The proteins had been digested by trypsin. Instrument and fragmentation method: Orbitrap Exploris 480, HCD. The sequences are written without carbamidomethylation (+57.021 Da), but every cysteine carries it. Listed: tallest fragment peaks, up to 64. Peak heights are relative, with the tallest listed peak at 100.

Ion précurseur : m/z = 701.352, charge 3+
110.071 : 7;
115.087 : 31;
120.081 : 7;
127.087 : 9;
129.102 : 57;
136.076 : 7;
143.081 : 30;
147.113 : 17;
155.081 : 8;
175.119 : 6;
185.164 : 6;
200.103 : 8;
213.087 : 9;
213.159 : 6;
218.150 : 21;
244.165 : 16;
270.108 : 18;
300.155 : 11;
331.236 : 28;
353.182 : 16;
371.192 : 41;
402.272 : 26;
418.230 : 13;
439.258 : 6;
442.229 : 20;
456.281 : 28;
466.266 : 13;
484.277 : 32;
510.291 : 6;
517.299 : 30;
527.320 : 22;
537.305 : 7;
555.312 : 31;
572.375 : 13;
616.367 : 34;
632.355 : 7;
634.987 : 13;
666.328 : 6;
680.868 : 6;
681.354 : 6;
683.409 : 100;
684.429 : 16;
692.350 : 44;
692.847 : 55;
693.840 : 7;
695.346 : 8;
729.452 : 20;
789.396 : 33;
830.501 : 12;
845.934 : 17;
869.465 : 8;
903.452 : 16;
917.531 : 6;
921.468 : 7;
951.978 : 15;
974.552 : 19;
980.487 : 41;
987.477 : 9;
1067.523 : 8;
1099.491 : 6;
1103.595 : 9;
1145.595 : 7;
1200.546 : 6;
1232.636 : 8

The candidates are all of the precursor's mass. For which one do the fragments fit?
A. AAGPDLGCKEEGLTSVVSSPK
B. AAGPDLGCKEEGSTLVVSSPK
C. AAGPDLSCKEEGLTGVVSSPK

Which one? B, AAGPDLGCKEEGSTLVVSSPK.

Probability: 99%
Peak labels: 115.087 (a2); 129.102 (y1-H2O); 143.081 (b2); 147.113 (y1); 200.103 (b3); 244.165 (y2); 270.108 (GPD internal); 371.192 (VSSP internal); 418.230 (y4); 517.299 (y5); 616.367 (y6); 634.987 (y18+++); 680.868 (y13++); 695.346 (precursor-H2O+++); 729.452 (y7); 789.396 (y15++); 830.501 (y8); 845.934 (y16++); 903.452 (y17++); 917.531 (y9); 951.978 (y18++); 974.552 (y10); 980.487 (y19++); 1103.595 (y11); 1232.636 (y12)